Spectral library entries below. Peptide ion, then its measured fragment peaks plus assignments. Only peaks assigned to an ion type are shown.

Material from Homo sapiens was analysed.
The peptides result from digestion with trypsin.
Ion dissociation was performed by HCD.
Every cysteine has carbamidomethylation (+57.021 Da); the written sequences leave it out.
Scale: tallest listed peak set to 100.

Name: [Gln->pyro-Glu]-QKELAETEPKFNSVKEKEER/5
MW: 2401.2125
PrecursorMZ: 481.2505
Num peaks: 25
101.072 17 imm. Q
102.056 100 imm. E
120.081 99 imm. F
158.093 13 y1-NH3
175.119 70 y1
185.092 19 b3(2+)
222.124 22 b2-H2O
240.135 57 b2
304.162 48 y2
351.167 36 b3-H2O
369.178 43 b3
409.722 19 y6(2+)
433.205 21 y3
465.254 13 y11(3+)
497.604 58 y12(3+)
553.297 27 b5
559.795 16 y9(2+)
561.297 29 y4
574.298 14 y14(3+)
633.329 56 y10(2+)
690.342 54 y5
697.376 31 y11(2+)
745.903 40 y12(2+)
746.402 44 y12(2+) isotope
818.436 40 y6
Confidence in the match: 0.99